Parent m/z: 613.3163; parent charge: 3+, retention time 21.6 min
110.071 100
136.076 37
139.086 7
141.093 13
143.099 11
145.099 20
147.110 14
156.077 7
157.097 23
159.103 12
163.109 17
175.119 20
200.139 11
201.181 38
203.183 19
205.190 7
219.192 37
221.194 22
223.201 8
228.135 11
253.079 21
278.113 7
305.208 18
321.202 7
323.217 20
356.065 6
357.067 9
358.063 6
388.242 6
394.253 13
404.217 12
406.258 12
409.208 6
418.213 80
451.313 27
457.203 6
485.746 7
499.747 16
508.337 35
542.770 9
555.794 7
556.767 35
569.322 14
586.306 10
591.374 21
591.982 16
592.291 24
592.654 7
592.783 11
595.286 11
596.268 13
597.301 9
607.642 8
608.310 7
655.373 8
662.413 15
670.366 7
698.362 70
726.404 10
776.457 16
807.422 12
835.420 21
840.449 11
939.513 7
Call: (+304.21)-TYEHYNAM(+15.99)GK(+304.21) - confident
Modifications: an iTRAQ 8-plex tag on the N-terminus, oxidation on M8 and an iTRAQ 8-plex tag on K10
Elemental formula: C67[13C]14H124N20[15N]2O24S
Monoisotopic mass: 1836.9290 Da
Precursor mass error: -1.0 ppm
Share of listed intensity explained: 56%
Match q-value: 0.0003
Protein: NADPH--cytochrome P450 reductase (C7M84_005903, A0A3R7MG60)
Labelled peaks:
110.071 100 imm. H
136.076 37 imm. Y
139.086 7 n/a
141.093 13 n/a
143.099 11 n/a
145.099 20 n/a
147.110 14 n/a
156.077 7 n/a
157.097 23 n/a
159.103 12 n/a
163.109 17 n/a
175.119 20 n/a
200.139 11 n/a
201.181 38 n/a
203.183 19 n/a
205.190 7 n/a
219.192 37 n/a
221.194 22 n/a
223.201 8 n/a
228.135 11 n/a
253.079 21 n/a
278.113 7 int(YN)
305.208 18 whole tag
321.202 7 n/a
323.217 20 n/a
356.065 6 n/a
357.067 9 n/a
358.063 6 n/a
388.242 6 n/a
394.253 13 n/a
404.217 12 n/a
406.258 12 b1
409.208 6 b4-H2O^2
418.213 80 b4^2
451.313 27 y1
457.203 6 n/a
485.746 7 n/a
499.747 16 b5^2
508.337 35 y2
542.770 9 n/a
555.794 7 n/a
556.767 35 b6^2
569.322 14 b2
586.306 10 n/a
591.374 21 y3-CH4SO
591.982 16 precursor-CH4SO^3
592.291 24 b7^2
592.654 7 n/a
592.783 11 n/a
595.286 11 n/a
596.268 13 n/a
597.301 9 n/a
607.642 8 precursor-NH3^3
608.310 7 n/a
655.373 8 y3
662.413 15 y4-CH4SO
670.366 7 a3
698.362 70 b3
726.404 10 y4
776.457 16 y5-CH4SO
807.422 12 a4
835.420 21 b4
840.449 11 y5
939.513 7 y6-CH4SO

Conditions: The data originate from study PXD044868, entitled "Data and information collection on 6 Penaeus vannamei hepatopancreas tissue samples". The sample was obtained from Penaeus vannamei. The sample: material: hepatopancreas; treatment: white spot syndrome virus infection; time: 12 h post infection. Protease used: trypsin. The experiment used Q Exactive HF as its mass spectrometer.